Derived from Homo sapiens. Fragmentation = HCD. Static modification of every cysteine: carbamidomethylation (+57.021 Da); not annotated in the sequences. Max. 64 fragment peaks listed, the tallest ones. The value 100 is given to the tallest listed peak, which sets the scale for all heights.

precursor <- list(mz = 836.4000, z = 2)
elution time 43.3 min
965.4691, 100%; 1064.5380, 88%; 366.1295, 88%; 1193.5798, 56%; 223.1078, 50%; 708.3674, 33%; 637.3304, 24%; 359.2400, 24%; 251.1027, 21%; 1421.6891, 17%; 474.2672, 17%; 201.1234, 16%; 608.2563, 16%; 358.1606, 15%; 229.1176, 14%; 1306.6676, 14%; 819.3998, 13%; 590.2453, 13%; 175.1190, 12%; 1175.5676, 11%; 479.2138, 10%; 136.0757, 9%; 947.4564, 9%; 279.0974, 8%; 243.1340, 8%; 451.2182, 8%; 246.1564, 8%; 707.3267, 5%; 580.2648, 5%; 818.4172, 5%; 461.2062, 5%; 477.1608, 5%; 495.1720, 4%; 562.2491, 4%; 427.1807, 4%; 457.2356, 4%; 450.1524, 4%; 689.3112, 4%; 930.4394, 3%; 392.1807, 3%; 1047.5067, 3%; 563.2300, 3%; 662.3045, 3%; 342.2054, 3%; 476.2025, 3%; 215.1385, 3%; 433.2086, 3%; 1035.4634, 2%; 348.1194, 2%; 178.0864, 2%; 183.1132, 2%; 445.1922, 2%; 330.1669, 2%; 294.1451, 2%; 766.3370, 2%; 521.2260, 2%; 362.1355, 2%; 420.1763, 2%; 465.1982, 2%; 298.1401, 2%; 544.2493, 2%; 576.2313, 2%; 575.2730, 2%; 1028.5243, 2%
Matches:
- SYDLEVEQAYDLAR (99%)
Modifications: none
Theoretical neutral mass: 1670.7788 Da
Mass error: +4.0 ppm
Intensity explained: 92%
Backbone bonds with an ion: 11 of 13
Protein match: Proteasome subunit beta type-5 (PSMB5, P28074)
Organism: Homo sapiens
Annotated peaks: y8 965.47, y9 1064.54, b3 366.13, y10 1193.58, a2 223.11, y6 708.37, y5 637.33, y3 359.24, b2 251.10, y12 1421.69, y4 474.27, internal DL-CO 201.12, b5 608.26, internal DLE 358.16, internal DL 229.12, y11 1306.67, y7-NH3 819.40, b5-H2O 590.25, y1 175.12, y10-H2O 1175.57, b4 479.21, immonium Y 136.08, y8-H2O 947.46, internal YD 279.10, internal LE 243.13, a4 451.22, y2 246.16, b6 707.33, a5 580.26, y7-H2O 818.42, b4-H2O 461.21, y4-NH3 457.24, b6-H2O 689.31, internal YDL 392.18, y9-NH3 1047.51, internal LEV 342.21, internal LE-CO 215.14, b9 1035.46, b3-H2O 348.12, internal YDLE 521.23